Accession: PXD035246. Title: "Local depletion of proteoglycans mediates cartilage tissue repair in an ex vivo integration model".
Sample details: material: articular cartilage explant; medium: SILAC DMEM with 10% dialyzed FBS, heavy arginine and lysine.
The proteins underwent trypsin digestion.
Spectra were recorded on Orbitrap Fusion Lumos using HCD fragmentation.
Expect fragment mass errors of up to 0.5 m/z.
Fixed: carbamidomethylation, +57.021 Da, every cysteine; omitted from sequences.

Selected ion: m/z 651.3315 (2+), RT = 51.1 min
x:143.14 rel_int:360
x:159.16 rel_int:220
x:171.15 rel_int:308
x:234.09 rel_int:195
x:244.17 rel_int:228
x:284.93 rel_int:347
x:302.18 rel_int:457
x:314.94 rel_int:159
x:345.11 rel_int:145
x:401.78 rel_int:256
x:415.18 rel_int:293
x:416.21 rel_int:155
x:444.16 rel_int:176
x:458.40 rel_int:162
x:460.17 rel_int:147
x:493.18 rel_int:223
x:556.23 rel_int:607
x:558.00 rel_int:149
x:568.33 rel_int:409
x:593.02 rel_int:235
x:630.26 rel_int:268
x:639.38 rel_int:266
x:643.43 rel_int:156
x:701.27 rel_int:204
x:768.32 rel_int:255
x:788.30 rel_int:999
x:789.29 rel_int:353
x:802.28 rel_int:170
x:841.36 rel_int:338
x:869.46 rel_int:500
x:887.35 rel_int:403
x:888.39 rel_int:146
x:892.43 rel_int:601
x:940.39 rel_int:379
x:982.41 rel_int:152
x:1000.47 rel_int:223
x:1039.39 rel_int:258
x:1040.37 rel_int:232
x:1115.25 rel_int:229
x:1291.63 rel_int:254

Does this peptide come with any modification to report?
Yep: a heavy SILAC label on R11.

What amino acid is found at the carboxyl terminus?
R, that is, arginine.

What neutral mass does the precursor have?
1300.648 Da, from (m/z − 1.00728) × 2.

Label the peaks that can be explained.
345.11: y2 +CR[Label:13C(6)15N(4)], 444.16: y3 +V, 630.26: y5 +SV, 701.27: y6 +A, 788.30: y7 +S, 887.35: y8 +V, 1000.47: y9 +L, 302.18: b2 +WD, 415.18: b3 +L, 982.41: y9-H2O, 789.29: y7 isotope, 888.39: y8 isotope

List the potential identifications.
1) WDLVSASVVCR[Label:13C(6)15N(4)] | 0.99

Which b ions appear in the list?
b2 and b3.

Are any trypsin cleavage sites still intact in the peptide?
No missed cleavages.